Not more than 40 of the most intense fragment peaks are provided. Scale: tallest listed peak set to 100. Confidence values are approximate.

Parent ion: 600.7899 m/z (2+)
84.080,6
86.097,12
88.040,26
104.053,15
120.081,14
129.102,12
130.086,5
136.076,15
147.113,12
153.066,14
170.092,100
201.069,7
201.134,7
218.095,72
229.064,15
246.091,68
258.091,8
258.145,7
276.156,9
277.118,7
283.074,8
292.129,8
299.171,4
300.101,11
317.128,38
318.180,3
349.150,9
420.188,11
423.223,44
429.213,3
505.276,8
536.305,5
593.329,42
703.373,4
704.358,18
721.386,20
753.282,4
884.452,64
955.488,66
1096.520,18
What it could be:
#1 NMAYQGIFEK	99%
Elemental formula: C54H81N13O16S
Calculated monoisotopic mass: 1199.5645 Da
Explained intensity: 75%
Backbone bonds with an ion: 8 of 9
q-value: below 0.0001
Protein: leucine--tRNA ligase (SMACR_08166, A0A8S8ZKG9)
Species: Sordaria macrospora
Residues whose order the peaks leave open: N1-M2
Peaks accounted for:
y1	147.113
y2	276.156
y3	423.223
y4	536.305
y5	593.329
y6	721.386
y7	884.452
y8	955.488
b2	246.091
b3	317.128
y1-H2O	129.102
y1-NH3	130.086
y2-H2O	258.145
y6-H2O	703.373
y6-NH3	704.358
b2-NH3	229.064
b3-NH3	300.101
a2	218.095
int FE	277.118
int YQ	292.129
int QGI	299.171
int GIF	318.180
int YQG	349.150
int AYQG	420.188
Imm-K-NH3	84.080
Imm-L/I	86.097
Imm-M	104.053
Imm-F	120.081
Imm-Y	136.076

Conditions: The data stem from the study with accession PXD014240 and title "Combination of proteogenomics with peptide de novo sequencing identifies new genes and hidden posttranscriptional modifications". The sample under study is from Sordaria macrospora. Experimental condition: strain: R19027 (wild type); genotype: wild type; genome: PRJNA391581; material: mycelium; time: 7 days; medium: BMM liquid medium; method: trypsin digestion, pH 8. The protein sample was treated with trypsin for digestion.